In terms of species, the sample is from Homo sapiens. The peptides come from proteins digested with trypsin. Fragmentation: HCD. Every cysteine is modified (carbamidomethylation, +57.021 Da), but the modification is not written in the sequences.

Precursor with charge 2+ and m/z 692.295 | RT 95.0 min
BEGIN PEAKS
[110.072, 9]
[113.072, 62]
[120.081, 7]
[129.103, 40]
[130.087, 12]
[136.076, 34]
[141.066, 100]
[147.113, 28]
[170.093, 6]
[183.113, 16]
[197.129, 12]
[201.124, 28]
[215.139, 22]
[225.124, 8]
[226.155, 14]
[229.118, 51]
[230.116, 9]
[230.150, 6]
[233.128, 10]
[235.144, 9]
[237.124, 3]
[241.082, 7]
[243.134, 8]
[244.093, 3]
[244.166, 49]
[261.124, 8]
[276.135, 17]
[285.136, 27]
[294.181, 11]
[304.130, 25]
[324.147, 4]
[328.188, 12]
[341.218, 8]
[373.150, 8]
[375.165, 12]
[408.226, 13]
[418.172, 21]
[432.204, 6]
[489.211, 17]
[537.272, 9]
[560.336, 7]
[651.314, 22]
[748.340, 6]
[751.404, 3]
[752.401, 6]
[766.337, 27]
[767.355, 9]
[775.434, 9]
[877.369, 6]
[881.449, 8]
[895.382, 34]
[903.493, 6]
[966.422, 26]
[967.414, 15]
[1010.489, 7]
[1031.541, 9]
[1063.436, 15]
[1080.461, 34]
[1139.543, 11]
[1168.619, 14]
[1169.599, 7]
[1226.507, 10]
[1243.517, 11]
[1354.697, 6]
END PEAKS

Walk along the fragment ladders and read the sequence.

Precursor neutral mass is 1382.575 Da (m/z 692.295, charge state 2+).

The y ladder begins at 19.018 (water plus a proton) and is read from the C-terminus:
y1 147.113: +128.095 = K
y2 294.181: +147.068 = F
y3 408.226: +114.045 = N
y4 537.272: +129.046 = E
y5 651.314: +114.042 = N
y6 766.337: +115.023 = D
y7 895.382: +129.045 = E
y8 966.422: +71.040 = A
y9 1080.461: +114.039 = N
y10 1243.517: +163.056 = Y
From the end of the y ladder to the whole peptide (MH+): 140.07 = P with the terminal +43.01

Stepping through the b ions from the N-terminus, beginning from a proton (1.007):
b1 141.066: +140.059 = P with the terminal +43.01
b2 304.130: +163.064 = Y
b3 418.172: +114.042 = N
b4 489.211: +71.039 = A

The peptide (+43.01)-PYNAEDNENFK is the match, with a theoretical mass of 1382.574 Da.

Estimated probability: 99%
Marked peaks: 147.113 = y1 +K; 294.181 = y2 +F; 408.226 = y3 +N; 537.272 = y4 +E; 651.314 = y5 +N; 766.337 = y6 +D; 895.382 = y7 +E; 966.422 = y8 +A; 1080.461 = y9 +N; 1243.517 = y10 +Y; 141.066 = b1 +(+43.01)-P; 304.130 = b2 +Y; 418.172 = b3 +N; 489.211 = b4 +A; 129.103 = y1-H2O; 130.087 = y1-NH3; 375.165 = y6-NH3²⁺; 877.369 = y7-H2O; 1063.436 = y9-NH3; 1226.507 = y10-NH3; 113.072 = a1; 276.135 = a2; 244.093 = internal NE; 120.081 = F immonium; 136.076 = Y immonium